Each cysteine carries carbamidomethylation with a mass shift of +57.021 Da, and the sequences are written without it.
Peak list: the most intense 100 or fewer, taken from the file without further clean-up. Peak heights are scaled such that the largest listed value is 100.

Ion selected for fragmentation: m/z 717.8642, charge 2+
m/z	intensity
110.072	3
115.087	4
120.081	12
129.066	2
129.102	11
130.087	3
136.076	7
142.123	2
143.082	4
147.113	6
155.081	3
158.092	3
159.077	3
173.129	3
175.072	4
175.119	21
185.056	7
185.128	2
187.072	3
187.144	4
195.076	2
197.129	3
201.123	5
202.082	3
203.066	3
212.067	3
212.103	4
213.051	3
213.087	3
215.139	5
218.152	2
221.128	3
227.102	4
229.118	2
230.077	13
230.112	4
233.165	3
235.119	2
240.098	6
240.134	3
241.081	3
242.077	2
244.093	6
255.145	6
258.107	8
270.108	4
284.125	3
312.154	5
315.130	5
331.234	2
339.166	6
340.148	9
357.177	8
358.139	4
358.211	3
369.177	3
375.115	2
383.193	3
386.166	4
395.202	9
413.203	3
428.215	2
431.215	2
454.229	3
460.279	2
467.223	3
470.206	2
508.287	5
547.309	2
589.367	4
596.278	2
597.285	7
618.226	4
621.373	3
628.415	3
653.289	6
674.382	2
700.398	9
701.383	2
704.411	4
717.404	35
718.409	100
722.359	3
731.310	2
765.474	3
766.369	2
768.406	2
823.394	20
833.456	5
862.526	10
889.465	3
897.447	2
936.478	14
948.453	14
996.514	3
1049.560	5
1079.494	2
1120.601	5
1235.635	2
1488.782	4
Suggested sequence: AAGDALLGLGEYER
Match confidence: 99%
Chemical formula: C62H99N17O22
Calculated mass: 1433.7151 Da
Explained intensity: 21%
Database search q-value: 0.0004
Measured neutral mass: 1433.714 Da
Ion assignments: 175.119 (y1), 823.394 (y7), 936.478 (y8), 357.177 (internal GDAL), 136.076 (imm(Y)), 244.093 (internal AGD), 653.289 (y5), 315.130 (b4), 1049.560 (y9), 1120.601 (y10), 143.082 (b2), 115.087 (a2), 386.166 (b5), 158.092 (y1-NH3), 467.223 (y3), 766.369 (y6), 1235.635 (y11)

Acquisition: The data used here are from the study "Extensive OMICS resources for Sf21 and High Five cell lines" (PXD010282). The study covers Spodoptera frugiperda and Trichoplusia ni. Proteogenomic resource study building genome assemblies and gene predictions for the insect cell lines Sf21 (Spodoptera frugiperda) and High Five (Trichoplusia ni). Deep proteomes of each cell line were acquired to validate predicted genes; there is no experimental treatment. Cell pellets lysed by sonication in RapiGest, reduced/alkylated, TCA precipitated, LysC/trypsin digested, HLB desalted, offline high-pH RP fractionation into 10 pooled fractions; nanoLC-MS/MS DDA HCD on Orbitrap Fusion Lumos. Experimental condition: strain: Sf21; material: cells; extract: tryptic peptides, high pH reversed-phase prefractionated; method: MaxQuant Andromeda peak list, HCD FTMS. For digestion, trypsin was used. Where isotope peaks gave a fragment's charge, it was converted to its singly charged m/z.